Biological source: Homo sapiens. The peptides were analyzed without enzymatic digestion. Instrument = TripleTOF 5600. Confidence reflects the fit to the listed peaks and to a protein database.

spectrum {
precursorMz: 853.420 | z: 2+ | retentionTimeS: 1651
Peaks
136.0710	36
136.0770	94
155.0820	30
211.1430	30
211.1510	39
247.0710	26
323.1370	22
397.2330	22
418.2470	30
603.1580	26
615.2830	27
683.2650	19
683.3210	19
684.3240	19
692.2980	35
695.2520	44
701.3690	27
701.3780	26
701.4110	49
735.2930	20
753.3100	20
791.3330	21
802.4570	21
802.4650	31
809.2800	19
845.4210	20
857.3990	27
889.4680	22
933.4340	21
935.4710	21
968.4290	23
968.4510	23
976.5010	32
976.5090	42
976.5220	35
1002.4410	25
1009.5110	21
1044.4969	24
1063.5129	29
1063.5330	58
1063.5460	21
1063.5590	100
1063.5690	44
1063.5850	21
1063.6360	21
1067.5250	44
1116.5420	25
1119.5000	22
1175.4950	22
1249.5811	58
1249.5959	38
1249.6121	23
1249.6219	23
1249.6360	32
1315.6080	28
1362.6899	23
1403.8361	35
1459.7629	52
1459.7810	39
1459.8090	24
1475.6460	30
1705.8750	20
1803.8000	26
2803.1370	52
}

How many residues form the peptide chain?
It contains 16 residues.

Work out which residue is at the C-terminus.
Serine [S].

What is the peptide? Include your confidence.
DMPLWSSSTPSVGRVS
Confidence: almost certain, 99%

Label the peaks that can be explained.
b_2 (247.0710); y_4 (418.2470); y_7 (701.3780); y_8 (802.4570); y_9 (889.4680); y_10 (976.5090); y_11 (1063.5330); y_12 (1249.6219); y_13 (1362.6899); y_14 (1459.7629)

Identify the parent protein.
Fc receptor-like protein 5 (FCRL5, Q96RD9), residues 511 to 526.

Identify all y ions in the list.
y4, y7, y8, y9, y10, y11, y12, y13 and y14.